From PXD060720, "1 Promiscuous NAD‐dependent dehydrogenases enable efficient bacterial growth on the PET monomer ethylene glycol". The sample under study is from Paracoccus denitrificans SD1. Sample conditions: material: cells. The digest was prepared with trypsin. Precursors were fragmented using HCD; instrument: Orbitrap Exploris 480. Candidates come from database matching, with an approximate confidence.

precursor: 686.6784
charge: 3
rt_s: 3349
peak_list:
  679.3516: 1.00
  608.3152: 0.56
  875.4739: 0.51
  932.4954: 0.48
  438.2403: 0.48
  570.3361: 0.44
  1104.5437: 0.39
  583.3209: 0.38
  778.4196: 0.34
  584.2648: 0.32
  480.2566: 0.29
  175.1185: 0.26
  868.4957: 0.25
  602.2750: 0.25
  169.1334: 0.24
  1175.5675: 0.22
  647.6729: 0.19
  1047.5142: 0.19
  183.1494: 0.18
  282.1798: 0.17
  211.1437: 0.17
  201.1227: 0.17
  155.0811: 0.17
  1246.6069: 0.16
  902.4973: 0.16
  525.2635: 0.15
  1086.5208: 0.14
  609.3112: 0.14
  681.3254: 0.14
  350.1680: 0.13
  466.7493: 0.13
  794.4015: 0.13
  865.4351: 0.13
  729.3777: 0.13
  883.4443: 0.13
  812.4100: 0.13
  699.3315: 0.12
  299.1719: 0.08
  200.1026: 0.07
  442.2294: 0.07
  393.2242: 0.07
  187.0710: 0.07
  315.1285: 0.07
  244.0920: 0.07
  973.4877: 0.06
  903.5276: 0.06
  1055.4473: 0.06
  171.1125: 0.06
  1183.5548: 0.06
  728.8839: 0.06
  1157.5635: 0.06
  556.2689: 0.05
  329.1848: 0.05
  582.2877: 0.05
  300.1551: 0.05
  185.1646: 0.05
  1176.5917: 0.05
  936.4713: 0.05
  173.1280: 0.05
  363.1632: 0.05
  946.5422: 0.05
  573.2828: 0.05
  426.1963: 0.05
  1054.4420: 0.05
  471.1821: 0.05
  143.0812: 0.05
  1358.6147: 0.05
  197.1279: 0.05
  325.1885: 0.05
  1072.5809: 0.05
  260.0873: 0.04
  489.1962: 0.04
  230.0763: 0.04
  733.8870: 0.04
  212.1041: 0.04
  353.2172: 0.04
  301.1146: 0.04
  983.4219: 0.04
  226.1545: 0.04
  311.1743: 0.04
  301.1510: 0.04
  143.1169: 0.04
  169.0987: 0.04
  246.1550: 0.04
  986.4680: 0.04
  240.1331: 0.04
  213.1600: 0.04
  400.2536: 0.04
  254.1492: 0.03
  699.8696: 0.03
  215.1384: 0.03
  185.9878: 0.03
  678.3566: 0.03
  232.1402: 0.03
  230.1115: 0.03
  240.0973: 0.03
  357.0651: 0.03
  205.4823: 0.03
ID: LSGDAGTPIAAGDGPVAQSFAR
Reliability: very strong, 99%
Modifications: none; Calculated mass: 2057.0178 Da; Precursor error: -2.1 ppm; Intensity explained: 73%; Backbone bonds with an ion: 16 of 21; Residues whose order the peaks leave open: L1-S2, G3-T7
Annotated peaks: int. AA at 143.0812; int. VA-CO at 143.1169; int. GP at 155.0811; int. PV-CO at 169.1334; int. VA at 171.1125; a2 at 173.1280; y1 at 175.1185; int. PI-CO at 183.1494; int. DA at 187.0710; int. PV at 197.1279; int. AQ at 200.1026; b2 at 201.1227; int. PI at 211.1437; int. AGT-H2O at 212.1041; int. GDG at 230.0763; int. AGT at 230.1115; b3-H2O at 240.1331; int. GDA at 244.0920; y2 at 246.1550; int. GPV at 254.1492; int. SGD at 260.0873; int. PIA at 282.1798; int. VAQ at 299.1719; int. GDAG at 301.1146; int. AAGD at 315.1285; int. GPVA at 325.1885; int. PIAA at 353.2172; int. QSF at 363.1632; y3 at 393.2242; b5-H2O at 426.1963; y8++ at 438.2403; y9++ at 466.7493; y4 at 480.2566; int. PIAAGD at 525.2635; b7-H2O at 584.2648; b7 at 602.2750; y5 at 608.3152; y6 at 679.3516; b8-H2O at 681.3254; b8 at 699.3315; y15++ at 728.8839; y7 at 778.4196; b9-H2O at 794.4015; b9 at 812.4100; b10-H2O at 865.4351; y8 at 875.4739; b10 at 883.4443; y9 at 932.4954; b11-H2O at 936.4713; y10 at 1047.5142; y11-H2O at 1086.5208; y11 at 1104.5437; y12-H2O at 1157.5635; y12 at 1175.5675; b14 at 1183.5548; y13 at 1246.6069